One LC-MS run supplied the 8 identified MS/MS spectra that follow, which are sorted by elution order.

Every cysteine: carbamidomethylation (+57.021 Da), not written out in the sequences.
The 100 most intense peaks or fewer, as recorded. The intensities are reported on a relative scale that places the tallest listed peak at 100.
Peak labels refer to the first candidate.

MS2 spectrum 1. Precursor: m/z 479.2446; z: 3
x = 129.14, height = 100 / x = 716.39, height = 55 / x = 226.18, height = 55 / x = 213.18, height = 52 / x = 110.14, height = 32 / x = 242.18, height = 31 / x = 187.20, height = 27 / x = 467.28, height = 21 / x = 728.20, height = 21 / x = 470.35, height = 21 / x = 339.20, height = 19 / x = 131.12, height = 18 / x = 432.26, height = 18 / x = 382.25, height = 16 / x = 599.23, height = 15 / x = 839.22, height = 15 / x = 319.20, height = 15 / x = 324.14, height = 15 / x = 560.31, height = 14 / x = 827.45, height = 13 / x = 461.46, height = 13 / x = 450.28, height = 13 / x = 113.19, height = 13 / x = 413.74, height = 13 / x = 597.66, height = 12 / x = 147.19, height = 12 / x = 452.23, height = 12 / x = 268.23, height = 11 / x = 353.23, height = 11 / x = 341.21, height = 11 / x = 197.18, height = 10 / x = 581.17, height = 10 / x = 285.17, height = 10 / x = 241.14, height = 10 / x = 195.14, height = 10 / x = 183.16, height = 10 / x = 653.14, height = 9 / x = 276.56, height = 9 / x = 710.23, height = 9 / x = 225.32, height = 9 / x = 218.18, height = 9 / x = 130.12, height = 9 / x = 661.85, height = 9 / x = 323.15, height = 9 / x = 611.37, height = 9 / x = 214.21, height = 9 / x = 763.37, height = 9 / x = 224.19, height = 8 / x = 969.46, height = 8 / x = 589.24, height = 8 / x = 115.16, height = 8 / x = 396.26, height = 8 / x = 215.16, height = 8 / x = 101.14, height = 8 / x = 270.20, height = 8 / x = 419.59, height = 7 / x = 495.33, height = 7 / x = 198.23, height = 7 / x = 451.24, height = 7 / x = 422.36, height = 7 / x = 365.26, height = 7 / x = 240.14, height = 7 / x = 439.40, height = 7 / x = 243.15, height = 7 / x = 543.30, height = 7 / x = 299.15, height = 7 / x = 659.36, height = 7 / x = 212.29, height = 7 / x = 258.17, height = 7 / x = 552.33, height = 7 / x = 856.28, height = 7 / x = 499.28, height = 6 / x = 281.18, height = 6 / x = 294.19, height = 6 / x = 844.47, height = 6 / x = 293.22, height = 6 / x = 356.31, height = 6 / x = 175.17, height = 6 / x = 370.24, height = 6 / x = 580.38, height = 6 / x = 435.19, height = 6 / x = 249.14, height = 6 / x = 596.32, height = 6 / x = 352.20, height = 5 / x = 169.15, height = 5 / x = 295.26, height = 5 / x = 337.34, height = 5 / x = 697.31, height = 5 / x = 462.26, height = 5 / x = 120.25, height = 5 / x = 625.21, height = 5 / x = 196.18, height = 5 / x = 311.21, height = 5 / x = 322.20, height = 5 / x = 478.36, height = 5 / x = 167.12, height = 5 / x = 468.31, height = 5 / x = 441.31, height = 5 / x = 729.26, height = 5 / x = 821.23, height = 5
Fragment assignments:
y2 +HG	213.18
y3 +Q	341.21
y5 +EE	599.23
y6 +E	728.20
y7 +Q	856.28
y8 +I	969.46
y10++ +PQ	597.66
y11++ +K	661.85
b2 +LK	242.18
b3 +P	339.20
b4 +Q	467.28
b5 +I	580.38
y3-H2O	323.15
y3-NH3	324.14
y6-H2O	710.23
b2-H2O	224.19
b3-NH3	322.20
b4-NH3	450.28
a3	311.21
imm. H	110.14
b4 M+1	468.31
y6 M+1	729.26
Putative peptide: LKPQIQEEEQHG (confidence 99%)
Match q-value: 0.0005

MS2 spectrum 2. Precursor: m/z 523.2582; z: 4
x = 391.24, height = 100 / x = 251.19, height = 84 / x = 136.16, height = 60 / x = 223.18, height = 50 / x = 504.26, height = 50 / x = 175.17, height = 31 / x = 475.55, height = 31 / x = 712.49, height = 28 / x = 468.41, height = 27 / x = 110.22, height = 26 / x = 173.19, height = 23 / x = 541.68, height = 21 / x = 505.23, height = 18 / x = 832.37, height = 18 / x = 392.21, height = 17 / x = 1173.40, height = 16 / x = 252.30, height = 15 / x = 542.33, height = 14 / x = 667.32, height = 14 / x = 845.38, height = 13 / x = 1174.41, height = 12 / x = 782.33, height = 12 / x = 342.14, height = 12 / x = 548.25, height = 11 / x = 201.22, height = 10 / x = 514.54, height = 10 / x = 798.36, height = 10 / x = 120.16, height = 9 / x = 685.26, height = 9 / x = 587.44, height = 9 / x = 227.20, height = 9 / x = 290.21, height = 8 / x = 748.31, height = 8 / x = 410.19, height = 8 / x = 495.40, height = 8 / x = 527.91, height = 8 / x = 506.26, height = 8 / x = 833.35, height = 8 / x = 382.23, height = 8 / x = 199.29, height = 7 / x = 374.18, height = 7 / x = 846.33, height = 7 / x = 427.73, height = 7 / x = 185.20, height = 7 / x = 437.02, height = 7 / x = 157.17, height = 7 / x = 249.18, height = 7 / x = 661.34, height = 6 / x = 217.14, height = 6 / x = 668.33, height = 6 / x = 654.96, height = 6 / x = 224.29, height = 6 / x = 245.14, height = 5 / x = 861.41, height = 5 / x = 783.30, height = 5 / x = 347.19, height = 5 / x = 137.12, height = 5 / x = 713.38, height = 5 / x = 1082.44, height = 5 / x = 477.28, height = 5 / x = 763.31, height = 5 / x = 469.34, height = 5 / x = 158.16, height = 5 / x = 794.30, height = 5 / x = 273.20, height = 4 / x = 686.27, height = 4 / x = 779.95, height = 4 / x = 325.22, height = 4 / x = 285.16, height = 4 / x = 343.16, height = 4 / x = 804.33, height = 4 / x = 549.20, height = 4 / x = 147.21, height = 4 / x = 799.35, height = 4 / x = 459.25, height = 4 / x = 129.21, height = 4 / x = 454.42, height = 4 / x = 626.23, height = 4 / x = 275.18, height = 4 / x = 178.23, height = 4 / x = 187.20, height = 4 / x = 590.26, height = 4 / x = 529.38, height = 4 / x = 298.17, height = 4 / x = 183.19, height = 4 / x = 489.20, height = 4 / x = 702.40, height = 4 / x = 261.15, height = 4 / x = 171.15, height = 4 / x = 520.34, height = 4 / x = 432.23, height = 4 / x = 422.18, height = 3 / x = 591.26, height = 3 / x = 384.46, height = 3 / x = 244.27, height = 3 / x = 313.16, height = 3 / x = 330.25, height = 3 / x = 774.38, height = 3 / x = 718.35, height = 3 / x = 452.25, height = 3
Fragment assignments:
y1 +R	175.17
y2 +D	290.21
y3 +T	391.24
y4 +I	504.26
y5 +Y	667.32
y6 +D	782.33
b2 +HL	251.19
b4 +PE	477.28
b5 +A	548.25
b6 +I	661.34
b8++ +HH	468.41
b9++ +F	541.68
b10++ +P	590.26
b11++ +E	654.96
b12++ +D	712.49
b12+++	475.55
y3-NH3	374.18
a2	223.18
b7 or y13-H2O++	798.36
imm. F	120.16
imm. Y	136.16
y3 M+1	392.21
y4 M+1	505.23
b5 M+1	549.20
y5 M+1	668.33
y6 M+1	783.30
Putative peptide: HLPEAIHHFPEDYITDR (confidence 99%)
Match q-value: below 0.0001

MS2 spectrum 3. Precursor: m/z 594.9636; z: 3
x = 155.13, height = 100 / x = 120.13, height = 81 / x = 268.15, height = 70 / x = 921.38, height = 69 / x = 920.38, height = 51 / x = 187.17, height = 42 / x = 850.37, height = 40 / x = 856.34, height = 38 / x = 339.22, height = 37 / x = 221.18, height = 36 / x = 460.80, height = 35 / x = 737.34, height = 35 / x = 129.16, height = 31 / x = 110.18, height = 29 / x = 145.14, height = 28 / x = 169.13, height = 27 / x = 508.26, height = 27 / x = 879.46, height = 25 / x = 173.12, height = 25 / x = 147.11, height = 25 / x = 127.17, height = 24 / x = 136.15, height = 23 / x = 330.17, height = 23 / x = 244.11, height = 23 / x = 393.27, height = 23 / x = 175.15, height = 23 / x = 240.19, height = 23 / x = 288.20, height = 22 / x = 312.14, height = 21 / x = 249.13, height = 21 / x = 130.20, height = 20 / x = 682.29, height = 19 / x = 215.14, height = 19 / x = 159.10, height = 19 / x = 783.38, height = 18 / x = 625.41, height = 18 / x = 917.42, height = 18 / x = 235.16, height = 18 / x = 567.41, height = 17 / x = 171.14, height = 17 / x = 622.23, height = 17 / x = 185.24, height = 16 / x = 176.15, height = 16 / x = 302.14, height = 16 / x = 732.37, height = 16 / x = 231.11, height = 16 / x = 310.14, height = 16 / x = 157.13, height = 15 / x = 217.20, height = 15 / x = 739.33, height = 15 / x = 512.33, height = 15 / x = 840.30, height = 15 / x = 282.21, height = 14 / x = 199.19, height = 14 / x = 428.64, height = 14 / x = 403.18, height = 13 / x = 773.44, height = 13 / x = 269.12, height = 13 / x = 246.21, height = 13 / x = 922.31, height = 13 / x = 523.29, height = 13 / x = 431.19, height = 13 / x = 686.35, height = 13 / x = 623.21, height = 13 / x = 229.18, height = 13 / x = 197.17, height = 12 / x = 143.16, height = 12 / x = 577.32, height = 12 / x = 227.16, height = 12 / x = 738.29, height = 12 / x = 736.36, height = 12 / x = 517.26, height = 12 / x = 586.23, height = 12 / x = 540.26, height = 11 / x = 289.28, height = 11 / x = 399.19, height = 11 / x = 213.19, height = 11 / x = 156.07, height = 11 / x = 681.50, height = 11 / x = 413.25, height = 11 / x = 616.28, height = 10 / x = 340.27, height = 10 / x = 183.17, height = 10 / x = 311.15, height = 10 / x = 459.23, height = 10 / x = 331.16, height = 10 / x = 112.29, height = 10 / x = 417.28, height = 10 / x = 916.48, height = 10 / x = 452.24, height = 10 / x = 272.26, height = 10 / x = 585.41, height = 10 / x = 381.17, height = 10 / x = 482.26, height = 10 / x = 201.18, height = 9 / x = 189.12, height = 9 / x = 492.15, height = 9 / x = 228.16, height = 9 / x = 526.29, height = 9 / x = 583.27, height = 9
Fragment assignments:
y1 +K	147.11
y3 +SM(ox)	381.17
y4 +A	452.24
y5 +A	523.29
y6 +Y	686.35
y8 +PH	920.38
y8++	460.80
y11++ +DTL	625.41
y15++	856.34
b2 +AT	173.12
y1-H2O	129.16
b2-H2O	155.13
a2	145.14
y13++ or b7-H2O	732.37
imm. H	110.18
imm. F	120.13
imm. Y	136.15
Putative peptide: ATFTIDTLPHYAASM(ox)K (confidence 99%)
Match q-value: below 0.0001
Protein match: Putative radical SAM superfamily protein 1 (SPN3US_0163, G5DEQ6)
Species: Salmonella phage

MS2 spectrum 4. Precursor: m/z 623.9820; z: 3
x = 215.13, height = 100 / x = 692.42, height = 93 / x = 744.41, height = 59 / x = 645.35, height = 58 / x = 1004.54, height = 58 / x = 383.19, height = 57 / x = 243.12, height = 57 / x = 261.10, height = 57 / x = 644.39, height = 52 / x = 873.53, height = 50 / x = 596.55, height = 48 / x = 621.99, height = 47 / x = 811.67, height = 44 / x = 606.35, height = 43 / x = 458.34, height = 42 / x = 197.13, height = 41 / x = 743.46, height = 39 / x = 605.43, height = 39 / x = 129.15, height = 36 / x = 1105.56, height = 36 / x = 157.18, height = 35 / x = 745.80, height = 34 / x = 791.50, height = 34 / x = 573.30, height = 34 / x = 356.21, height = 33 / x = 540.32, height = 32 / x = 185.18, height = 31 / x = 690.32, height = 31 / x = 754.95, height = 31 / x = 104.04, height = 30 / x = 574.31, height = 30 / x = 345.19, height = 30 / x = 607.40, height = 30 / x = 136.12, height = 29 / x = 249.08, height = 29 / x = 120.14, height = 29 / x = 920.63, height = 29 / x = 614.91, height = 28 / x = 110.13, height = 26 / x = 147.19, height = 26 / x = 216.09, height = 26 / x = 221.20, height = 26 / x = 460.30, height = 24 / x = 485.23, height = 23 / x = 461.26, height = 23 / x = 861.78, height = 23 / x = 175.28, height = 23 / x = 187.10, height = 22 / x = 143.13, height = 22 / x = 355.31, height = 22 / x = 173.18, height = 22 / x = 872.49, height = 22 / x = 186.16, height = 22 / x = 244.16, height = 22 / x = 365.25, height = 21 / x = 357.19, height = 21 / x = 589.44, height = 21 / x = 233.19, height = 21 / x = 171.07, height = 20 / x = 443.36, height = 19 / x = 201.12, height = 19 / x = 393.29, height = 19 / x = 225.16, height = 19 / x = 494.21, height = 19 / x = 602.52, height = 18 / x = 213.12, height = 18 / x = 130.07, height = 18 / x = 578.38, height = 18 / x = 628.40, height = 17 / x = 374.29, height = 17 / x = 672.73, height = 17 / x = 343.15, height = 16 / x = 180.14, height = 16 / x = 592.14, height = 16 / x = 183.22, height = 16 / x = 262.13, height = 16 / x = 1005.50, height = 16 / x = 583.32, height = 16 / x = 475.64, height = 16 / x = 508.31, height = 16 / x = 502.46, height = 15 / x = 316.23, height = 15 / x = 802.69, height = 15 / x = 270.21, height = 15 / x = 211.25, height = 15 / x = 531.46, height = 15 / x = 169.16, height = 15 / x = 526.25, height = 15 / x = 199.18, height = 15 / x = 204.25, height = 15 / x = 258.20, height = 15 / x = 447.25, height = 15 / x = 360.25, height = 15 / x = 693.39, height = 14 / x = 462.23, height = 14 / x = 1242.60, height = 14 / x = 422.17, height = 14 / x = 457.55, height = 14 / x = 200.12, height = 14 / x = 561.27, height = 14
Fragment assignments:
y1 +R	175.28
y3 +GL	345.19
y3++	173.18
y4 +I	458.34
y5 +F	605.43
y6 +S	692.42
y7 +V	791.50
y8 +E	920.63
y10 +GQ	1105.56
y11 +H	1242.60
y12++ +H	690.32
y13++ +E	754.95
y14++ +I	811.67
b2 +M(ox)T	249.08
b5 +IEH	628.40
b6++ +H	383.19
b8++ +GQ	475.64
b9++ +E	540.32
y1-H2O	157.18
y2-H2O	270.21
imm. H	110.13
imm. F	120.14
y6 M+1	693.39
Putative peptide: M(ox)TIEHHGQEVSFIGLR (confidence 99%)
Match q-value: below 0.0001
Protein match: Uncharacterized protein (SPN3US_0030, G5DEC3)
Species: Salmonella phage

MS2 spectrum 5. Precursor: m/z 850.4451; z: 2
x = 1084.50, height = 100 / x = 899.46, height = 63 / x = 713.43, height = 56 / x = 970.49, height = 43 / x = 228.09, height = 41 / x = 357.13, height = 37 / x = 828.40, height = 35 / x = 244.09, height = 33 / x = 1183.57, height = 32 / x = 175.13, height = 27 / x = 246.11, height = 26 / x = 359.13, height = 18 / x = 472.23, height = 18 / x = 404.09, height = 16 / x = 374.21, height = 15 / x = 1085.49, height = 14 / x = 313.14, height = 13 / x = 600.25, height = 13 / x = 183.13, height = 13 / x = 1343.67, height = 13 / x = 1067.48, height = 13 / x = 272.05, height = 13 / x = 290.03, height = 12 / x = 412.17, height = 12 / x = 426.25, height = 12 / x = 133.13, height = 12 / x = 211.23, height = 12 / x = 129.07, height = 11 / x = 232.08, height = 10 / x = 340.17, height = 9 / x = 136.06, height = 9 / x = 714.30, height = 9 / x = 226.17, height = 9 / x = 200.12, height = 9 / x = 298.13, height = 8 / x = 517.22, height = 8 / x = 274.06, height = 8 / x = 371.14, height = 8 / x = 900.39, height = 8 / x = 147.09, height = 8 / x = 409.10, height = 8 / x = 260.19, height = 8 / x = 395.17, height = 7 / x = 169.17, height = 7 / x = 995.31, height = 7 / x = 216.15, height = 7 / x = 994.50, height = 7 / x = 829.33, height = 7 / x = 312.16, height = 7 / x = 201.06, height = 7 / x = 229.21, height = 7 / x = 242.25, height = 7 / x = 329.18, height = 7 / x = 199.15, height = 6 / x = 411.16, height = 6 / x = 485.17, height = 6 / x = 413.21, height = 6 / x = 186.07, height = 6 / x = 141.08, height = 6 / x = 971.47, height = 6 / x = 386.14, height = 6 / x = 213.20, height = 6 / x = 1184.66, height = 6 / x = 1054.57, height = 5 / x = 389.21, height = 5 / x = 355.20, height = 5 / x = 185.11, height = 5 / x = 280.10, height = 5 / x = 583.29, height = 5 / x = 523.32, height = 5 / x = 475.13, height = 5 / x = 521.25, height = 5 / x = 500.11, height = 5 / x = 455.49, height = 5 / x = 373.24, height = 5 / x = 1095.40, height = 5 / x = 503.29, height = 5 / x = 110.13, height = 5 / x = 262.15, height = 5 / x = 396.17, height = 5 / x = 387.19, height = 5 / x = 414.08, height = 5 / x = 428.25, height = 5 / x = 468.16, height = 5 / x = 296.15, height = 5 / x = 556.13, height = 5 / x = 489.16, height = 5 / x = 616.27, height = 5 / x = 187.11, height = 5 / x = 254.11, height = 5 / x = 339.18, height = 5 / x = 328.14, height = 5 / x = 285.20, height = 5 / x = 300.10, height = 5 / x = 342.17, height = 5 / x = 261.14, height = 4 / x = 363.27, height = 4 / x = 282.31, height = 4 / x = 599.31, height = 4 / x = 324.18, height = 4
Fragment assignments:
y1 +R	175.13
y2 +A	246.11
y3 +L	359.13
y4 +L	472.23
y5 +Q	600.25
y6 +L	713.43
y7 +D	828.40
y8 +A	899.46
y9 +A	970.49
y10 +N	1084.50
y11 +V	1183.57
y12 +C	1343.67
b2 +IN	228.09
b3 +E	357.13
b4 +C	517.22
b5 +V	616.27
y3-NH3	342.17
y10-NH3	1067.48
b3-H2O	339.18
b3-NH3	340.17
b4-NH3	500.11
b5-NH3	599.31
a2	200.12
a3	329.18
a4	489.16
y6 M+1	714.30
y7 M+1	829.33
y8 M+1	900.39
y9 M+1	971.47
y10 M+1	1085.49
y11 M+1	1184.66
Putative peptide: INECVNAADLQLLAR (confidence 99%)
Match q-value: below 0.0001

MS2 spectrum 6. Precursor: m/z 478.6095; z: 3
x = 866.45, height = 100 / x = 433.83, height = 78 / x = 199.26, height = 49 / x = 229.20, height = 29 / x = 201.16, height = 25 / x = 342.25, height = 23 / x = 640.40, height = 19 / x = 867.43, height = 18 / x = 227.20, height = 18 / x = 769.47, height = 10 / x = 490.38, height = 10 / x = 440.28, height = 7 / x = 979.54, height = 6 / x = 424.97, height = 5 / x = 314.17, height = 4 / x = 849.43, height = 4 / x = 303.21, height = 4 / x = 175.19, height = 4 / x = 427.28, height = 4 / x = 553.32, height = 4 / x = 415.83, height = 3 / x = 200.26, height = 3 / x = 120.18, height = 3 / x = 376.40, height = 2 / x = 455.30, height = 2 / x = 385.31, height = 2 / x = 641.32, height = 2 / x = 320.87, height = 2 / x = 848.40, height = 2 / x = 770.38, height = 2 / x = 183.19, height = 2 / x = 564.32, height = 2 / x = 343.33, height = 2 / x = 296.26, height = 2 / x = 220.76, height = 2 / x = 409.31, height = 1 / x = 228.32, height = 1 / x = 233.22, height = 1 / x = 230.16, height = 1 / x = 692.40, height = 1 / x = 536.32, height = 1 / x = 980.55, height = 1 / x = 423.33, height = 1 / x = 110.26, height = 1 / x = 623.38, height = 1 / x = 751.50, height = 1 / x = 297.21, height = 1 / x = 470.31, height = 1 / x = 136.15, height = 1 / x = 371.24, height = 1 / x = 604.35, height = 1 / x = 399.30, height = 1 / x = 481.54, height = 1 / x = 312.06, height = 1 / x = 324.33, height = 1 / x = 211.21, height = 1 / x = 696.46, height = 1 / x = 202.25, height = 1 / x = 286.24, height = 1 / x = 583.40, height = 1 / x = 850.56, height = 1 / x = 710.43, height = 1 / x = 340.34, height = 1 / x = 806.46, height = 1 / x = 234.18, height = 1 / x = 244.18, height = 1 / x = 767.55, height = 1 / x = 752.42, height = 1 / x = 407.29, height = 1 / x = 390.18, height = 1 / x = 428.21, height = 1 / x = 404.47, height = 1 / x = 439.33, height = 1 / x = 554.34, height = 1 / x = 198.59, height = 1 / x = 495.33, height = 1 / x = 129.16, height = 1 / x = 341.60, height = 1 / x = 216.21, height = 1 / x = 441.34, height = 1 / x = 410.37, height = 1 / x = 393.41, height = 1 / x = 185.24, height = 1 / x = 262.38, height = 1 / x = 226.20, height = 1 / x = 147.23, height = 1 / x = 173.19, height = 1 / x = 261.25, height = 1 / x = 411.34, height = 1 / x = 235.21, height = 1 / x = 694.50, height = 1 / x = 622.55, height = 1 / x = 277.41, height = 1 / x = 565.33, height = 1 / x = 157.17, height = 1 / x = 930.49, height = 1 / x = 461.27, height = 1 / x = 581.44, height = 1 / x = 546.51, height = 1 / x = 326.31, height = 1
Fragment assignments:
y1 +R	175.19
y2 +Q	303.21
y3 +H	440.28
y4 +L	553.32
y5 +S	640.40
y5++	320.87
y6 +E	769.47
y6++	385.31
y7 +P	866.45
y7++	433.83
y8 +I	979.54
y8++	490.38
b2 +IL	227.20
b3 +D	342.25
b4 +I	455.30
y6-H2O++	376.40
y7-H2O	848.40
y7-NH3	849.43
y7-H2O++	424.97
a2	199.26
a3	314.17
a4	427.28
y3 M+1	441.34
y4 M+1	554.34
y5 M+1	641.32
y6 M+1	770.38
y7-NH3 M+1	850.56
y7 M+1	867.43
y8 M+1	980.55
Putative peptide: ILDIIPESLHQR (confidence 99%)
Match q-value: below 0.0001

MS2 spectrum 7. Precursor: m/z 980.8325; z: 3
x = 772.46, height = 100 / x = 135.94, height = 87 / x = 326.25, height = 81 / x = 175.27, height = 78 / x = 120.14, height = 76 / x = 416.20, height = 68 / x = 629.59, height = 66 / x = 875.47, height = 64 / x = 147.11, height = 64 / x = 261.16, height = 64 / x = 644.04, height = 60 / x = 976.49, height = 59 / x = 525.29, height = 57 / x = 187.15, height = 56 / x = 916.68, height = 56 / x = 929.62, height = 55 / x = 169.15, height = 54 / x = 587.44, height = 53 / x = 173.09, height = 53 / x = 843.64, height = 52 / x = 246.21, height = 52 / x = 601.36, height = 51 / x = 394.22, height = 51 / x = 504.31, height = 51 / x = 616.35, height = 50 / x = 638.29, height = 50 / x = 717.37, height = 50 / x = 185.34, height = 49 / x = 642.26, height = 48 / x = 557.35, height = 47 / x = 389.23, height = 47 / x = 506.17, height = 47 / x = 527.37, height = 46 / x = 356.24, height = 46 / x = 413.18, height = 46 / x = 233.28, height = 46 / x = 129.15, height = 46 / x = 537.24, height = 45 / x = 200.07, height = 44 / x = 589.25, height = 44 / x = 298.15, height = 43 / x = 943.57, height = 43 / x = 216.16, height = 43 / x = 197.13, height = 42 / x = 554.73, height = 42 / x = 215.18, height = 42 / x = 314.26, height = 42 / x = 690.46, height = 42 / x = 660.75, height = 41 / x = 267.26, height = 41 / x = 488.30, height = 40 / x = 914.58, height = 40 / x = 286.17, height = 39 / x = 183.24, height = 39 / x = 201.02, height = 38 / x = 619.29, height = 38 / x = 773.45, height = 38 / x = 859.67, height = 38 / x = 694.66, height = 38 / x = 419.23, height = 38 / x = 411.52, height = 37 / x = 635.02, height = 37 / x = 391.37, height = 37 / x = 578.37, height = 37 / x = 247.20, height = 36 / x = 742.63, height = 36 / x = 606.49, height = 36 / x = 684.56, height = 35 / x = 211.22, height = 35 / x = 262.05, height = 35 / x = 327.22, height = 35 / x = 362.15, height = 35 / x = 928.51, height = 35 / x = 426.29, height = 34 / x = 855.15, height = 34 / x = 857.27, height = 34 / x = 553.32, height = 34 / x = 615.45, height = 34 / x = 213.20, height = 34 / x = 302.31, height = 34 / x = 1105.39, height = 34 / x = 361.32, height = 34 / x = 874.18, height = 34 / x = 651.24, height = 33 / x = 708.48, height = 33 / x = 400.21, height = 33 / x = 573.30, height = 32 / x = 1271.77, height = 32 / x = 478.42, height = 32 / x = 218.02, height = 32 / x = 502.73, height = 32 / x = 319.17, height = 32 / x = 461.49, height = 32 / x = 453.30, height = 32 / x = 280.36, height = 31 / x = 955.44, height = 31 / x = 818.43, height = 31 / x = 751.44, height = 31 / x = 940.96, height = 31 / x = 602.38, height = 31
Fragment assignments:
y1 +K	147.11
y2 +A	218.02
y3 +T	319.17
y5 +AN	504.31
y7 +DA	690.46
y8 +Q	818.43
y9 +G	875.47
y10 +T	976.49
b2 +(pyro)-QV	211.22
b4 +HA	419.23
b5 +S	506.17
b6 +I	619.29
b9 +KPV	943.57
b16++	874.18
imm. F	120.14
Putative peptide: (pyro)-QVHASIKPVETLFVVDAM(ox)TGQDAANTAK (confidence 99%)
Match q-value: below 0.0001

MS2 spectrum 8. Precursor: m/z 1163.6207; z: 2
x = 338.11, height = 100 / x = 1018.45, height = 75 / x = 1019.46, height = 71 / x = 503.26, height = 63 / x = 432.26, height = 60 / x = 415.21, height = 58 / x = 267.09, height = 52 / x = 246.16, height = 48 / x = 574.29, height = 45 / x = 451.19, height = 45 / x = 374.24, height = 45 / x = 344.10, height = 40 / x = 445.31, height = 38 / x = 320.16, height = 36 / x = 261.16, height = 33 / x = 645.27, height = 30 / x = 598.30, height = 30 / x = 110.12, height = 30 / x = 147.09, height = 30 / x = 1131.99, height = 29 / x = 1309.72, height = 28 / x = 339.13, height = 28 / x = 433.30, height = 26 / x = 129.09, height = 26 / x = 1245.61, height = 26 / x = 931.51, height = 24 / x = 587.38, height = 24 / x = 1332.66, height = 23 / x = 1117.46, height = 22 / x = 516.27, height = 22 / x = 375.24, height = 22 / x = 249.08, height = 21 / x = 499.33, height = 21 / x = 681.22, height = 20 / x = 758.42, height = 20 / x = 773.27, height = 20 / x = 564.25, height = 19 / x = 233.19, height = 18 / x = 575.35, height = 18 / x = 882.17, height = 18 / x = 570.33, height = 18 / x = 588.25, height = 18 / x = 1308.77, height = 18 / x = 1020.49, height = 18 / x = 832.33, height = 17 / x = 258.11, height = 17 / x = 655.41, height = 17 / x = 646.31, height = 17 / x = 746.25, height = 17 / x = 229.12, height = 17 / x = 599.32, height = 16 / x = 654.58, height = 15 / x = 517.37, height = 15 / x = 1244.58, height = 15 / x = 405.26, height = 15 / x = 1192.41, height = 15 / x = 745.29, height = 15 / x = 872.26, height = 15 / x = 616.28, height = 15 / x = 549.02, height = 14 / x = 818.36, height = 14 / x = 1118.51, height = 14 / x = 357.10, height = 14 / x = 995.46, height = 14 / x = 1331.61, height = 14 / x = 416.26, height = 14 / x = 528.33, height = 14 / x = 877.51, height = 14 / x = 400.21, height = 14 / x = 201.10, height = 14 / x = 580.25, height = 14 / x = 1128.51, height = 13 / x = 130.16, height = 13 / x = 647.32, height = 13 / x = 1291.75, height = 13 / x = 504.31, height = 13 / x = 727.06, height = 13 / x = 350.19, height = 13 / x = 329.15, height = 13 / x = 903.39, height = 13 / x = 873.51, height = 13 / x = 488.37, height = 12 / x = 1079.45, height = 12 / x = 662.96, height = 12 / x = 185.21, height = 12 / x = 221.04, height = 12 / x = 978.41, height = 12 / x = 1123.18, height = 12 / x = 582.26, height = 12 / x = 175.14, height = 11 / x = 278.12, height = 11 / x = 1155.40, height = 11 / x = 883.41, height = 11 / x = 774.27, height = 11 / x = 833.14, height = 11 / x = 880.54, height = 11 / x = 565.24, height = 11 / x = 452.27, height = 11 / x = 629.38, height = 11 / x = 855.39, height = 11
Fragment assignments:
y1 +K	147.09
y2 +V	246.16
y3 +E	375.24
y4 +G	432.26
y5 +A	503.26
y6 +A	574.29
y7 +A	645.27
y8 +L	758.42
y10 +PY	1018.45
y11 +V	1117.46
y13 +TL	1331.61
b2 +EH	267.09
b3 +A	338.11
b4 +L	451.19
b5 +F	598.30
b6 +M(ox)	745.29
b8 +HL	995.46
b11 +TLV	1308.77
y1-H2O	129.09
y2-NH3	229.12
y4-NH3	415.21
b2-H2O	249.08
b3-H2O	320.16
b5-H2O	580.25
a5	570.33
imm. H	110.12
y4-NH3 M+1	416.26
b4 M+1	452.27
y5 M+1	504.31
y6 M+1	575.35
y11 M+1	1118.51
Putative peptide: EHALFM(ox)HLTLVPYLAAAGEVK (confidence 99%)
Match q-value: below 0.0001

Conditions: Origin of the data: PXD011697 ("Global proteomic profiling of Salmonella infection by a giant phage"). Sampled organism(s): Salmonella phage SPN3US. Enzyme: trypsin. Instrument of acquisition: Orbitrap Fusion Lumos. Fragment tolerance: 0.5 m/z.